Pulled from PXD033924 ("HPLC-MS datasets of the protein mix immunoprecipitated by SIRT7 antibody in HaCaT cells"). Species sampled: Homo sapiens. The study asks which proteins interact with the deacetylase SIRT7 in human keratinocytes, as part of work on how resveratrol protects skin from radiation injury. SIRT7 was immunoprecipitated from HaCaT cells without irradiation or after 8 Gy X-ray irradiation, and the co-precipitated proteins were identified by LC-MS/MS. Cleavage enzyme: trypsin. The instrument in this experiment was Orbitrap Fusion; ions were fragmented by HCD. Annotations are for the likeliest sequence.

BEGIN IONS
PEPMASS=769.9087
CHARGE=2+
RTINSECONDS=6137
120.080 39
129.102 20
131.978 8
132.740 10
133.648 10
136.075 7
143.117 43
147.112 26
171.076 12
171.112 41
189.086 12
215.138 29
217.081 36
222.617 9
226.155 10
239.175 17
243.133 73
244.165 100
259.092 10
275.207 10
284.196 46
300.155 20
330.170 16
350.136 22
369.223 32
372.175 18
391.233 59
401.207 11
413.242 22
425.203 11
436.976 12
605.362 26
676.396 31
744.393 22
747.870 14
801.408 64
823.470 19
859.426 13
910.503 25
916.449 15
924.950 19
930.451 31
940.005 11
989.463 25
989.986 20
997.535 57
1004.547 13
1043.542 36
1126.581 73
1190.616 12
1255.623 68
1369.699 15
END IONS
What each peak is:
m/z 147.11: y1 +K
m/z 244.17: y2 +P
m/z 391.23: y3 +F
m/z 605.36: y5 +TL
m/z 676.40: y6 +A
m/z 823.47: y7 +F
m/z 910.50: y8 +S
m/z 997.54: y9 +S
m/z 1126.58: y10 +E
m/z 1255.62: y11 +E
m/z 171.11: b2 +GL
m/z 284.20: b3 +L
m/z 413.24: b4 +E
m/z 129.10: y1-H2O
m/z 226.16: y2-H2O
m/z 916.45: b9-H2O
m/z 143.12: a2
m/z 189.09: int. ES-CO
m/z 215.14: int. TL
m/z 217.08: int. ES
m/z 243.13: int. LE
m/z 259.09: int. EE
m/z 372.18: int. LEE
m/z 120.08: F immonium
First choice: GLLEESSFATLFPK
Match confidence: secure
Mods: none; Formula: C72H111N15O22; Calculated mass: 1537.8028 Da; Error: +0.0 ppm; Intensity explained: 64%; Bond coverage: 11 of 13; Species: Homo sapiens; Precursor neutral mass: 1537.803 Da